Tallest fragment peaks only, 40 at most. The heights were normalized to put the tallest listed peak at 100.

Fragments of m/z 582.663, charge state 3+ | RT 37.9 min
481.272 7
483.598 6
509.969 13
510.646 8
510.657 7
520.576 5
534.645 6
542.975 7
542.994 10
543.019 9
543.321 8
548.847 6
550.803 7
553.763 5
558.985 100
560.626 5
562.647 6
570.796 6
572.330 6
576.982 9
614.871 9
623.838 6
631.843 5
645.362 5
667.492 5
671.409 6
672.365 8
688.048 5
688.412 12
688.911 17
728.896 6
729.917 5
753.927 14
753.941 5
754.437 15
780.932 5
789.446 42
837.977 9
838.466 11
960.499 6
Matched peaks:
| m/z | ion |
|---|---|
| 614.871 | y11 2+ |
| 688.412 | y12 2+ |
| 753.927 | y13 2+ |
| 789.446 | y14 2+ |
| 837.977 | y15 2+ |
| 558.985 | y15 3+ |
| 548.847 | y10-H2O 2+ |
| 780.932 | y14-NH3 2+ |
| 576.982 | parent-NH3 3+ |
| 688.911 | y12 2+ isotope |
Rank 1: APAMFNIRNIGKTLVT
P(correct): 0.90
PTMs: none
Monoisotopic mass: 1744.9658 Da
Stretches of unproven order: N6-T16

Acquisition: Species: Mus musculus. Sample conditions: material: liver; extract: endogenous peptide extract. Sample preparation did not include digestion with a protease. Data acquired on timsTOF HT.